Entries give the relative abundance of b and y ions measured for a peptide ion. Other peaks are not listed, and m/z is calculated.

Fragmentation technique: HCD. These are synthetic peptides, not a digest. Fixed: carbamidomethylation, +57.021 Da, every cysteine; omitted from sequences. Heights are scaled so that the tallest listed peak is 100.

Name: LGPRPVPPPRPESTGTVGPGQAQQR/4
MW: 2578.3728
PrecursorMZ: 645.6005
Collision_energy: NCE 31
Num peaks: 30
171.1128 3 b2
175.1190 12 y1
303.1775 9 y2
359.2239 12 b7 2+
392.7067 91 y7 2+
421.2174 43 y8 2+
424.2667 4 b4
431.2361 20 y3
470.7516 6 y9 2+
502.2732 48 y4
534.3273 3 b10 2+
547.3020 4 b16 3+
589.3029 2 y17 3+
620.3879 12 b6
630.3318 27 y5
647.3749 8 b12 2+
687.3533 49 y6
690.8909 3 b13 2+
717.0553 3 b22 3+
741.4148 11 b14 2+
769.9255 33 b15 2+
784.4060 73 y7
820.4493 93 b16 2+
841.4275 62 y8
869.9836 57 b17 2+
898.4943 100 b18 2+
931.9770 2 y18 2+
940.4959 6 y9
975.5314 5 b20 2+
1039.5607 3 b21 2+

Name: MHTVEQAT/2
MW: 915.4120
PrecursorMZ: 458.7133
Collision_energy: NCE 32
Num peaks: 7
120.0655 100 y1
191.1026 23 y2
269.1067 100 b2
370.1544 40 b3
469.2228 25 b4
598.2654 60 b5
726.3239 43 b6

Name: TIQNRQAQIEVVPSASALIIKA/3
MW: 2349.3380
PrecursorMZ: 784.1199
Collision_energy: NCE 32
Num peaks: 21
215.1390 10 b2
218.1499 13 y2
331.2340 9 y3
343.1976 7 b3
470.7516 36 b8 2+
485.8002 21 y10 2+
527.2936 48 b9 2+
591.8149 42 b10 2+
641.3491 12 b11 2+
741.4002 6 b6
812.4373 19 b7
873.5404 13 y9
940.4959 38 b8
970.5931 100 y10
1053.5800 9 b9
1068.6104 6 y20 2+
1069.6616 12 y11
1168.7300 11 y12
1182.6226 27 b10
1281.6909 11 b11
1380.7594 19 b12

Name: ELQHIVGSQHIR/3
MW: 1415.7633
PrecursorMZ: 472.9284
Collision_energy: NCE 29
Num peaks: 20
175.1190 58 y1
213.1346 23 y3 2+
243.1339 14 b2
288.2030 42 y2
320.6799 9 y5 2+
349.1906 37 y6 2+
398.7249 40 y7 2+
425.2619 74 y3
455.2669 44 y8 2+
508.2514 16 b4
523.7963 79 y9 2+
553.3205 23 y4
565.2911 16 b10 2+
587.8256 7 y10 2+
621.3355 14 b5
640.3525 23 y5
644.3677 5 y11 2+
697.3740 100 y6
796.4424 60 y7
909.5265 19 y8